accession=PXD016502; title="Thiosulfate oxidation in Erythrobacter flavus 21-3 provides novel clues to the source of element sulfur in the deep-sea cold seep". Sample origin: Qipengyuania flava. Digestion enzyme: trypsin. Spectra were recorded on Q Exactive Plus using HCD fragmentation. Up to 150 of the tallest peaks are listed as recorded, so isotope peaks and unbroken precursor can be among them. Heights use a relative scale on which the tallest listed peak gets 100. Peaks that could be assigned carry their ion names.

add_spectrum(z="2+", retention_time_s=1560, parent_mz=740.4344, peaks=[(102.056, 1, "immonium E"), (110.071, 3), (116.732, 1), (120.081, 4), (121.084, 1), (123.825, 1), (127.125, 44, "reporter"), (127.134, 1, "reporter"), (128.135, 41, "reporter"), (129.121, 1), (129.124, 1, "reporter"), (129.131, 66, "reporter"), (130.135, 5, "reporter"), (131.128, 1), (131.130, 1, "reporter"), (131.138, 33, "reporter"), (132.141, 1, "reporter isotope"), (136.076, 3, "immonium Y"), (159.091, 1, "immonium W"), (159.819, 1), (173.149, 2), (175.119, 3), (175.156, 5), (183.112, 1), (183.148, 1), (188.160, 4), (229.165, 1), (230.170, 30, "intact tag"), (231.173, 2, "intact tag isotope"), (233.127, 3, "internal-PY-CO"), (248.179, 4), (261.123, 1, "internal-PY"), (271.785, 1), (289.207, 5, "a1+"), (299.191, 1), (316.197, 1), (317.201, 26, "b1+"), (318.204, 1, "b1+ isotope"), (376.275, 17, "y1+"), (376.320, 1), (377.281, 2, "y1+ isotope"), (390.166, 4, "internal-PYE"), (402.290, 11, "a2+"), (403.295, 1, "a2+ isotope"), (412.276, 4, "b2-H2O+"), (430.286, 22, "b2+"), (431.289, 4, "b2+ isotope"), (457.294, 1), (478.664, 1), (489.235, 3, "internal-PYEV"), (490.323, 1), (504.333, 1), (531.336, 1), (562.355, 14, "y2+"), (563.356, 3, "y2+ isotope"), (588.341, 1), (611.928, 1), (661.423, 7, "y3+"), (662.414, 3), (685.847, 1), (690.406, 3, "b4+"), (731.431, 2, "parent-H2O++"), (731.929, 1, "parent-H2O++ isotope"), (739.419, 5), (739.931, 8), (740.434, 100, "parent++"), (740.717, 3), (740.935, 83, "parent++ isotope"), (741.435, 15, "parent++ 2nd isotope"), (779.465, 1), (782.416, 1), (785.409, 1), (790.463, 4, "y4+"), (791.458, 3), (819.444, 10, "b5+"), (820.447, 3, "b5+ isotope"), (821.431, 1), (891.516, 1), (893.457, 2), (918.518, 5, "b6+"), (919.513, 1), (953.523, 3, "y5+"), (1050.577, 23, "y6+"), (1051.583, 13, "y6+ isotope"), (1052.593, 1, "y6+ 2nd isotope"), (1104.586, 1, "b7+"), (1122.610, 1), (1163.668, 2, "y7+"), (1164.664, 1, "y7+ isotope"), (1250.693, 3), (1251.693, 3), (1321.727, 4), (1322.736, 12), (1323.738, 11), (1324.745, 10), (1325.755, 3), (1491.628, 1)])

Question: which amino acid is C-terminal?
K, lysine.

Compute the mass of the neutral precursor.
From (m/z − 1.00728) × 2 we get 1478.854 Da.

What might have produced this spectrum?
* (tmt)-SLPYEVWK(tmt) [secure]